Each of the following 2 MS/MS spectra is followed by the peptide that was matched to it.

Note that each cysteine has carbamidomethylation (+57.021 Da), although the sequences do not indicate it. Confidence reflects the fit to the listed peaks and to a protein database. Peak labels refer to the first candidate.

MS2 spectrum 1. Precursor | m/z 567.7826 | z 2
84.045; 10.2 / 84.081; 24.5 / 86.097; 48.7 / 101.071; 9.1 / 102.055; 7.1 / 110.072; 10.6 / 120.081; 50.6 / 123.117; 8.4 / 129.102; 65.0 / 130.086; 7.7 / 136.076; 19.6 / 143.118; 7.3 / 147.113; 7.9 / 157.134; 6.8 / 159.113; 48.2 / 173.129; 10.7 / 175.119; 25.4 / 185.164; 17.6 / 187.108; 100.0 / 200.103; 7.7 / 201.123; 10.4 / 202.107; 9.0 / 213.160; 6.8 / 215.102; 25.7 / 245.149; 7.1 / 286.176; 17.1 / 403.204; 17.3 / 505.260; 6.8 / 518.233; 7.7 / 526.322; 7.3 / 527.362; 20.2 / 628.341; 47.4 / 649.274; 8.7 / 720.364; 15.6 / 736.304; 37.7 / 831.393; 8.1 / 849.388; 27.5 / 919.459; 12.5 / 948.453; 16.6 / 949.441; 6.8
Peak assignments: imm L/I 86.097, a(2) 159.113, internal-LS-CO 173.129, y(1) 175.119, internal-VL-CO 185.164, b(2) 187.108, internal-LS 201.123, internal-VL 213.160, b(3) 286.176, y(3) 403.204, y(4) 518.233, y(5) 649.274, y(6) 736.304, y(7) 849.388, y(8) 948.453
Best match: SVVLSMDNNR
Certainty: 0.99
Other candidates: none
Monoisotopic mass: 1133.5499 Da; Matched intensity: 49%; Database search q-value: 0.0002

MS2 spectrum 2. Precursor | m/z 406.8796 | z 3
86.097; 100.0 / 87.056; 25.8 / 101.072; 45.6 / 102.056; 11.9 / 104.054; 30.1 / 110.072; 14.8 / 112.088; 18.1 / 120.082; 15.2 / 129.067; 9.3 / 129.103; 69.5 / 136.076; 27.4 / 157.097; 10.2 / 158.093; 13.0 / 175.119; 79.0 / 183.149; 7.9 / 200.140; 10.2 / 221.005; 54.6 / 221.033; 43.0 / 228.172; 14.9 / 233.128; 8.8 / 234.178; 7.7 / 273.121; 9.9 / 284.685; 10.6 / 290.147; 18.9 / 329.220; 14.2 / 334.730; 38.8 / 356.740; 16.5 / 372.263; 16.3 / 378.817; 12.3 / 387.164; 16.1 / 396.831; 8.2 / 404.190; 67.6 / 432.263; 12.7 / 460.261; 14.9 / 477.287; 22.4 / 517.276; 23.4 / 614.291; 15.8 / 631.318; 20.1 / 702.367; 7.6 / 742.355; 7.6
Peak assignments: imm L/I 86.097, imm N 87.056, imm Q 101.072, imm M 104.054, imm R-NH3 112.088, y(1)-NH3 158.093, y(1) 175.119, b(2) 228.172, y(2)-NH3 273.121, y(2) 290.147, b(3) 329.220, y(3)-NH3 387.164, y(3) 404.190, a(4) 432.263, b(4) 460.261, y(4) 517.276, y(5)-NH3 614.291, y(5) 631.318, b(6) 702.367, y(6)-NH3 742.355
Best match: KVTMQNLNDR
Certainty: 0.99
Other candidates: none
Monoisotopic mass: 1217.6187 Da; Matched intensity: 57%; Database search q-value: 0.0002

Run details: Digestion of the proteins employed trypsin. How were the spectra acquired? On Q Exactive HF, using HCD.